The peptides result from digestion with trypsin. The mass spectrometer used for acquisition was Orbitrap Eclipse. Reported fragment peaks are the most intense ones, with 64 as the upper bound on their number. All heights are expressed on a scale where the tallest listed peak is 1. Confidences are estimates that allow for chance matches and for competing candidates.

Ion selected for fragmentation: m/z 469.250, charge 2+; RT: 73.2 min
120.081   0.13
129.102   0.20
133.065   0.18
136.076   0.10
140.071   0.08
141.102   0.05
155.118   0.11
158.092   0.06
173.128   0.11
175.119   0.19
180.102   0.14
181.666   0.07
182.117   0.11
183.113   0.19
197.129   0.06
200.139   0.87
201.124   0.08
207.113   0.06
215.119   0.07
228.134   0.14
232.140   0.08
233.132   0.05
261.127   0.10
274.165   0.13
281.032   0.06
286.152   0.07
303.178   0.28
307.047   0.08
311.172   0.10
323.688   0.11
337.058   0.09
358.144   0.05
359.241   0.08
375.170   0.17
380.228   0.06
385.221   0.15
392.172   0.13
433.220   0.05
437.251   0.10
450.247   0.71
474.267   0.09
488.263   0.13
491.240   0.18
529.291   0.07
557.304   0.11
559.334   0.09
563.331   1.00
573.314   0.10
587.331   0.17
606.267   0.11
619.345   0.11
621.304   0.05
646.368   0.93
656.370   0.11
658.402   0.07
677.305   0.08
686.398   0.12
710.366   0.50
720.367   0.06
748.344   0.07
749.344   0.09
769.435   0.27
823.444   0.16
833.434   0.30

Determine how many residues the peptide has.
Its length is 8 residues.

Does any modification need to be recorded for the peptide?
Yes. What should be reported: oxidation on M3.

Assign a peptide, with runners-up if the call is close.
NLM[Oxidation]LFAGR
Probability correct: 0.99
Other candidates: -

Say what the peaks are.
120.081,Imm-F
158.092,y1-NH3
175.119,y1
200.139,a2
228.134,b2
232.140,y2
233.132,int(LM[Oxidation]-CO)
261.127,int(LM[Oxidation])
286.152,y3-NH3
303.178,y3
311.172,b3-CH4SO
358.144,b3-NH3
375.170,b3
433.220,y4-NH3
437.251,p-CH4SO^2+
450.247,y4
563.331,y5
646.368,y6-CH4SO
710.366,y6
823.444,y7
Probable second peptide in the scan: GVTVEAVAADVGC[Carbamidomethyl]R (3+, m/z 468.57): y3 392.172, y4 491.240, y5 606.267, y6 677.305, y7 748.344